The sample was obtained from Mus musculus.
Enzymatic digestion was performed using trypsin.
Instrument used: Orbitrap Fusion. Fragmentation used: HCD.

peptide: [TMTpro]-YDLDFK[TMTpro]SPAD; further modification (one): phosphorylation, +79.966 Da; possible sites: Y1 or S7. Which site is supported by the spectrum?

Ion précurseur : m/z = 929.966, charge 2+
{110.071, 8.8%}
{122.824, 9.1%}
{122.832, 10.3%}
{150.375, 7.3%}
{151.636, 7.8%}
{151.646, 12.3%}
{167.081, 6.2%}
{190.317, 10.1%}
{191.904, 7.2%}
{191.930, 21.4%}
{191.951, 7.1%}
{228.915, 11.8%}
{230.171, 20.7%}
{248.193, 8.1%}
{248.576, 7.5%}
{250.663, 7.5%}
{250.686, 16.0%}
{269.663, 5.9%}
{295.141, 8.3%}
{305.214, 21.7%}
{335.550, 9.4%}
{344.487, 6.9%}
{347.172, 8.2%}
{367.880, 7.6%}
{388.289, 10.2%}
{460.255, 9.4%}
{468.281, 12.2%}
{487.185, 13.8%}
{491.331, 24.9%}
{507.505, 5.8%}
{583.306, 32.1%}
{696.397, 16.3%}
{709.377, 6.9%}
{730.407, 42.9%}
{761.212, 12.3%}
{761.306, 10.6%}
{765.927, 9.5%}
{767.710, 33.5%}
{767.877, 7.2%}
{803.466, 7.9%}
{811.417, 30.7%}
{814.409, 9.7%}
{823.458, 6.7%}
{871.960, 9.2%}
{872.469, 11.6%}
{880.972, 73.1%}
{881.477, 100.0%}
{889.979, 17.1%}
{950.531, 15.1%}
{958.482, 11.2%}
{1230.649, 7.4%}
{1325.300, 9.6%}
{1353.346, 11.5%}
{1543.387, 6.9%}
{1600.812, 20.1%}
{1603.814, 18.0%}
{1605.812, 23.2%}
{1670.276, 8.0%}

S7 fits b2 at 583.306, b3 at 696.397 and b4 at 811.417; the alternative, Y1, fails to. It sits on S7: [TMTpro]-YDLDFK[TMTpro]S[Phospho]PAD.

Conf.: confident
Ion assignments: precursor-H3PO4(2+) M+1 (881.48), precursor-H3PO4(2+) (880.97), b7-H3PO4(2+) (730.41), b2 (583.31), b4 (811.42), intact tag (305.21), b3 (696.40), y6-H3PO4 (950.53), b1 (468.28), b5 (958.48), y5-H3PO4 (803.47)